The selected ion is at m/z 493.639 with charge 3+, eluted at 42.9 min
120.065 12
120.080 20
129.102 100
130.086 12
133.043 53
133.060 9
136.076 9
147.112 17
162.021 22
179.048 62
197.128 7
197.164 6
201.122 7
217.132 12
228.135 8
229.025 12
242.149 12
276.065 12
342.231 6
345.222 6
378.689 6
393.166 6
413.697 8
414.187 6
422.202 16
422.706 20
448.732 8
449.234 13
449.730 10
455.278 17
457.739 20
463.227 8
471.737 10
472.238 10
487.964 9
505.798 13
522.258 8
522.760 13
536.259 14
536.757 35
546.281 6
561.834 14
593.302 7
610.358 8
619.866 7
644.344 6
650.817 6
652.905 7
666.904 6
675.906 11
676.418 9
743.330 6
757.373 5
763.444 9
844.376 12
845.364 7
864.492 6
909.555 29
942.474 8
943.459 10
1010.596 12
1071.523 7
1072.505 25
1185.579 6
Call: KLQVTPEGRIPLK
Est. probability: 99%
PTMs: none; Elemental formula: C67H119N19O18; Theoretical neutral mass: 1477.8980 Da; Residues whose order the peaks leave open: L2-V4, P6-E7, G8-I10
Assigned peaks: y1-H2O at 129.102, y1-NH3 at 130.086, y1 at 147.112, y6++ at 342.231, y8++ at 455.278, precursor-NH3+++ at 487.964, y9++ at 505.798, b10++ at 561.834, b11++ at 610.358, b12++ at 666.904, y12++ at 675.906, y8 at 909.555, y9 at 1010.596

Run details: Organism: Homo sapiens. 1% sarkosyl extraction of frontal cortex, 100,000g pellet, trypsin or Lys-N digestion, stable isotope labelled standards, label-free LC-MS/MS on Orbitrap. Conditions of this sample: material: frontal cortex; clinical group: Alzheimer's disease. Protein cleavage by Lys-N. Fragmentation: HCD; instrument: Orbitrap Eclipse.